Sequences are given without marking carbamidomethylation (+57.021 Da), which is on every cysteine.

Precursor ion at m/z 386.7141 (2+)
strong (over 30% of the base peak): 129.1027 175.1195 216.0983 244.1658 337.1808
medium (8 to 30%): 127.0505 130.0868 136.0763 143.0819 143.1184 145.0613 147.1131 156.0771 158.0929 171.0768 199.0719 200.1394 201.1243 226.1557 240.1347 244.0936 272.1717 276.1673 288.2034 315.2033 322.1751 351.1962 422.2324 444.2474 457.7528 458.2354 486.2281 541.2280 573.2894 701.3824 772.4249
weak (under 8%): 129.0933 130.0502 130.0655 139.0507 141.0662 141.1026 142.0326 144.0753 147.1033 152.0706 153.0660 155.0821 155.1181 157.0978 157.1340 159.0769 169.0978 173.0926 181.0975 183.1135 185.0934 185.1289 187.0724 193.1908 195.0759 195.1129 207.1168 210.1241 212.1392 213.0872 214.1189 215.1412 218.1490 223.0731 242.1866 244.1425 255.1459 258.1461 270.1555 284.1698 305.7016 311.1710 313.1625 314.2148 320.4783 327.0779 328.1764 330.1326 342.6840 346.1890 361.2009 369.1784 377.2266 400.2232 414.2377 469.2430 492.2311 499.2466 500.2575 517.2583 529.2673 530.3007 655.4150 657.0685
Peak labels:
m/z 129.10: y1-H2O+
m/z 244.17: y2+
m/z 573.29: y5+
m/z 147.11: y1+
m/z 130.09: y1-NH3+
m/z 701.38: y6+
m/z 315.20: y3+
m/z 226.16: y2-H2O+
m/z 772.42: p+
m/z 351.20: y6++
m/z 444.25: y4+
m/z 200.14: b2+
m/z 342.68: y6-NH3++
m/z 529.27: b5+
m/z 311.17: b3-H2O+
m/z 183.11: b2-NH3+
Peptide: AKEEAPK - very strong
PTMs: none; Elemental formula: C33H57N9O12; Error: +1.3 ppm; Matched intensity: 33%; Precursor neutral mass: 771.414 Da; Cleavage: one end was not made by the enzyme

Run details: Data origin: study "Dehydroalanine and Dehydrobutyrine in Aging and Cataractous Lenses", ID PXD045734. The sample derives from Homo sapiens. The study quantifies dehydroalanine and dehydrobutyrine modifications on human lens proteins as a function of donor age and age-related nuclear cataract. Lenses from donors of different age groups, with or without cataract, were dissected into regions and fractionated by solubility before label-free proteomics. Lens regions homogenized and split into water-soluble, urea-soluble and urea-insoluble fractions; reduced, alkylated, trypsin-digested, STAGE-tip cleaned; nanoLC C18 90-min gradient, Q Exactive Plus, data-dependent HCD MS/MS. Conditions of this sample: material: lens fiber cells; extract: urea-insoluble fraction. Cleavage enzyme: trypsin. Note that fragmentation was by HCD.